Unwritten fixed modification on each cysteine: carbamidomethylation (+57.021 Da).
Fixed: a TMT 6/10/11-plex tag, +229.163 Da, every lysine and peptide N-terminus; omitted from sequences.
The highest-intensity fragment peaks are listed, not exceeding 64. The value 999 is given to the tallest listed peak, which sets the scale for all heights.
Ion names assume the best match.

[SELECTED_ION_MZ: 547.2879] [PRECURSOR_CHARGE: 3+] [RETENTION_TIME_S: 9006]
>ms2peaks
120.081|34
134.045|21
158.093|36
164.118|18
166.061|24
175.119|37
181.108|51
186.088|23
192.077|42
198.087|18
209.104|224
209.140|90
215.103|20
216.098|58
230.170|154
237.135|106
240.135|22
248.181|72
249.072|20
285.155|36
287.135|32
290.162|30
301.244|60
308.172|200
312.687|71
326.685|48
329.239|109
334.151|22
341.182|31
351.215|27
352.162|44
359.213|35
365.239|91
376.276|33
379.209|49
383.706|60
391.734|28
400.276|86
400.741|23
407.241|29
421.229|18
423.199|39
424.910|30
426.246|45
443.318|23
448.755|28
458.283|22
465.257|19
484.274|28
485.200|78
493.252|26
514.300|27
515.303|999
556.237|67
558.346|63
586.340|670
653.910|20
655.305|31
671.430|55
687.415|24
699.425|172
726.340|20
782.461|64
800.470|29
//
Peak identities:
ion	m/z
y1 +D	134.045
y2 +D	249.072
y4 +HV	485.200
y5 +A	556.237
y6 +V	655.305
y7 +A	726.340
b1 +V	329.239
b2 +A	400.276
b3 +D	515.303
b4 +A	586.340
b5 +L	699.425
b6 +T	800.470
b6-H2O	782.461
a1	301.244
a4	558.346
a5	671.430
internal NA-CO	158.093
internal AH-CO	181.108
internal NA	186.088
internal TN-H2O	198.087
internal AH	209.104
internal HV-CO	209.140
internal VD	215.103
internal TN	216.098
internal HV	237.135
internal NAV	285.155
internal TNA	287.135
internal VAH	308.172
internal HVD	352.162
internal AVAH	379.209
internal VAHV	407.241
internal AHVD	423.199
intact tag	230.170
Best match: VADALTNAVAHVDD - 99%
Calculated mass: 1638.8416 Da
Cleavages seen: 12 of 13
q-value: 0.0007
Neutral mass: 1638.842 Da
Cleavage: one end was not made by the enzyme

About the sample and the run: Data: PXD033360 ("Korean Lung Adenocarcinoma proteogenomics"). Taxon: Homo sapiens. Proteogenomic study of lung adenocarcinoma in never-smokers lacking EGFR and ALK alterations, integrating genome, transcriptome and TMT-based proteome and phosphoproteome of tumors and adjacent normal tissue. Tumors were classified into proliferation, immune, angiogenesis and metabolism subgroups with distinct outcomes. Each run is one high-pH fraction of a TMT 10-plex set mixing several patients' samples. The sample: material: lung tissue; clinical group: never-smoker lung adenocarcinoma without EGFR or ALK alteration; extract: tryptic peptides, high-pH reversed-phase fraction, global proteome; fraction: 6. The proteins had been digested by trypsin. The spectra come from Q Exactive, and fragmentation was by HCD.